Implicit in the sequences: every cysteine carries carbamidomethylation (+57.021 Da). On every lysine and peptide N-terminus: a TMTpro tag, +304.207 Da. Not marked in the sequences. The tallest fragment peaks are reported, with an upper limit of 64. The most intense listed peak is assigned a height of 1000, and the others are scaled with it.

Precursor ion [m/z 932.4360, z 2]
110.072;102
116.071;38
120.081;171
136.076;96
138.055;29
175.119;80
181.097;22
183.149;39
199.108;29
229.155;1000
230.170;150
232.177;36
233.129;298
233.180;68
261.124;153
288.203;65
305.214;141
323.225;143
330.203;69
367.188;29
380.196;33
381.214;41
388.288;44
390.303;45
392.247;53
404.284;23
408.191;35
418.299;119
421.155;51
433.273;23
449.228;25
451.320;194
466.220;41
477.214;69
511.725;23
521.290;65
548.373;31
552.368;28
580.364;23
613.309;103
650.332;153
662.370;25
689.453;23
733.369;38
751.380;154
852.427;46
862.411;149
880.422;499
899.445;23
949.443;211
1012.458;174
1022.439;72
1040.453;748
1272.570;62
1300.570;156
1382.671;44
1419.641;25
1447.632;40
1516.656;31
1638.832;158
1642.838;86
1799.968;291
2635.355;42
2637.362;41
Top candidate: SEETECPYFSTPL
ID confidence: 0.99
Formula: C76[13C]7H123N15[15N]2O29S
Calculated monoisotopic mass: 1862.8569 Da
Error: +0.3 ppm
Explained intensity: 64%
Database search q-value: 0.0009
From protein: Malate dehydrogenase (MDH2, A0A9F2WB68)
Taxon: Python bivittatus
Residues the ladder does not order: P7-Y8, P12-L13
Peak annotations:
  120.081 imm. F
  136.076 imm. Y
  181.097 int TP-H2O
  199.108 int TP
  229.155 y2
  233.129 int PY-CO
  261.124 int PY
  305.214 cleaved tag
  330.203 y3
  392.247 b1
  408.191 int PYF
  421.155 int CPY
  521.290 b2
  650.332 b3
  733.369 b4-H2O
  751.380 b4
  852.427 a5
  862.411 b5-H2O
  880.422 b5
  1012.458 a6
  1022.439 b6-H2O
  1040.453 b6
  1272.570 a8
  1300.570 b8
  1419.641 a9
  1447.632 b9
  1516.656 b10-H2O

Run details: The sample was sourced from Python bivittatus. Conditions of this sample: material: heart ventricle tissue; mixed: pooled feeding timepoints (TMT multiplex). Proteolysis: trypsin. Acquisition was done on Q Exactive HF-X. Where isotope peaks gave a fragment's charge, it was converted to its singly charged m/z.